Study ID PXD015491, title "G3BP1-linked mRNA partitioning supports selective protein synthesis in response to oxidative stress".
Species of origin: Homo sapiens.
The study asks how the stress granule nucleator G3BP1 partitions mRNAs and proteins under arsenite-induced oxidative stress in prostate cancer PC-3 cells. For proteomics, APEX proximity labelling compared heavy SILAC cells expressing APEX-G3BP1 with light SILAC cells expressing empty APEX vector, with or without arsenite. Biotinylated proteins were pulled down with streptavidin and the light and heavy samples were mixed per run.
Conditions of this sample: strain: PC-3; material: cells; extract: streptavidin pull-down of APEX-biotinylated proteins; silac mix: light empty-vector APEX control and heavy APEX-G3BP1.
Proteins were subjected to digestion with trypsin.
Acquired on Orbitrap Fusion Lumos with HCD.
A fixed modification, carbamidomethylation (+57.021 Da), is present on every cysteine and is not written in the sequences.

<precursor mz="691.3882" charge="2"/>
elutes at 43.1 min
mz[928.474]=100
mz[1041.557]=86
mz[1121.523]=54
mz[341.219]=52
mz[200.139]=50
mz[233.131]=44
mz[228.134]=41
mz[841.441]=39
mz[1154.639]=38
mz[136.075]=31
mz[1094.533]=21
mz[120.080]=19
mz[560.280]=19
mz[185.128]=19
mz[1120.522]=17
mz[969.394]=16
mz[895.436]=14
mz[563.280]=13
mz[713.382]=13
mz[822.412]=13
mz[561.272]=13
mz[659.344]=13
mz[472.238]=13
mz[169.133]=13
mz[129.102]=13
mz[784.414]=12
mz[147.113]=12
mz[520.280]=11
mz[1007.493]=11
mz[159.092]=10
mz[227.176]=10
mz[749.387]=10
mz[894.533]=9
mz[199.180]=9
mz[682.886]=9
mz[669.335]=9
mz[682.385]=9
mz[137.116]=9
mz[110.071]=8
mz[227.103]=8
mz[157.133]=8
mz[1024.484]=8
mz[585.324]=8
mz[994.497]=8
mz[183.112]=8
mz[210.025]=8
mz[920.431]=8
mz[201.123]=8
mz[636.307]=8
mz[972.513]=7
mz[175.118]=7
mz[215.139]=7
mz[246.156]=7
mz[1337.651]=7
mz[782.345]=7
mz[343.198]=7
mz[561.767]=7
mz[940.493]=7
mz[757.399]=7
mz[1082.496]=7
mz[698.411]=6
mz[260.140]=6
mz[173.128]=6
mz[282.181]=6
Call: NLLLSGAQLEASR[Label:13C(6)15N(4)] (prob. 99%)
Mods: a heavy SILAC label on R13 | Precursor mass error: +1.3 ppm | Share of listed intensity explained: 50% | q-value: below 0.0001 | Protein match: Sideroflexin-3 (SFXN3, Q9BWM7) | Taxon: Homo sapiens | Order taken from the database: N1-L2, A11-S12
Assigned peaks:
928.474: y9
1041.557: y10
341.219: b3
200.139: a2
228.134: b2
841.441: y8
1154.639: y11
185.128: y1
713.382: y6
472.238: y4
784.414: y7
227.176: LL internal
199.180: LL-CO internal
682.886: p-H2O++ iso1
682.385: p-H2O++
585.324: y5
183.112: LS-H2O internal
201.123: LS internal
343.198: y3
173.128: LS-CO internal